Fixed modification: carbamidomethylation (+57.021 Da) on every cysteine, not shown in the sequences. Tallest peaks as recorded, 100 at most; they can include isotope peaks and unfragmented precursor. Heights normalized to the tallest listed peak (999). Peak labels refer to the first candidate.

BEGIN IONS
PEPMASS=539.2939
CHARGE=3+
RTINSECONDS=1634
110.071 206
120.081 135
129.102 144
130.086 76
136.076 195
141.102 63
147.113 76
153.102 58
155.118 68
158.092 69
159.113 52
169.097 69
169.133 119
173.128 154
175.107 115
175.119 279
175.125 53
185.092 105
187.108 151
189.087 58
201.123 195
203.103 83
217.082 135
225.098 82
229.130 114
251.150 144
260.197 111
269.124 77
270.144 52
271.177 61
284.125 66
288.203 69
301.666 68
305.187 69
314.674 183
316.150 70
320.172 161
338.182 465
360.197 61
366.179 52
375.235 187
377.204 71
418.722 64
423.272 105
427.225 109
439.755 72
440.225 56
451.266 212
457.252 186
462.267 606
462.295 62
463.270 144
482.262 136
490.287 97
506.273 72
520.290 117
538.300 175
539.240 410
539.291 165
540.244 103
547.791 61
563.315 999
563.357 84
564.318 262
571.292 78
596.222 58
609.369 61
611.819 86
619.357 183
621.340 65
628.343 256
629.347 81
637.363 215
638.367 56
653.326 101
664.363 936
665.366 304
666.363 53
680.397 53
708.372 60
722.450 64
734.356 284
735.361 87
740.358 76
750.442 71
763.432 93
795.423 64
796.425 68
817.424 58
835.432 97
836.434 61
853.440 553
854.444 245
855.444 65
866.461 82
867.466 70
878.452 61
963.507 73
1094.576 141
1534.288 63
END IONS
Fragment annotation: 110.071 = imm(H) | 158.092 = y1-NH3 | 159.113 = int SV-CO | 169.097 = int SV-H2O | 173.128 = a2 | 175.107 = int TT-CO | 175.119 = y1 | 185.092 = int TT-H2O | 187.108 = int SV | 189.087 = int TS | 201.123 = b2 | 203.103 = int TT | 217.082 = int TD | 225.098 = int SH | 251.150 = int HL | 271.177 = y2-NH3 | 288.203 = y2 | 316.150 = int VTD | 320.172 = b3-H2O | 338.182 = b3 | 375.235 = y3 | 423.272 = a4 | 427.225 = b8 2+ | 451.266 = b4 | 462.267 = y4 | 463.270 = y4 M+1 | 520.290 = b5-H2O | 539.291 = prec 3+ | 563.315 = y5 | 564.318 = y5 M+1 | 609.369 = a6 | 619.357 = b6-H2O | 637.363 = b6 | 638.367 = b6 M+1 | 664.363 = y6 | 665.366 = y6 M+1 | 666.363 = y6 M+2 | 708.372 = y13 2+ | 763.432 = y7 | 835.432 = b8-H2O | 836.434 = b8-H2O M+1 | 853.440 = b8 | 854.444 = b8 M+1 | 855.444 = b8 M+2 | 878.452 = y8
Top hit: LSHLSVTDVTTSSLR - 0.99
Matched intensity: 61%
Order not fixed by the main ion series: L1-S2, S5-V6

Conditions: The protease here was trypsin. Data were collected on Q Exactive.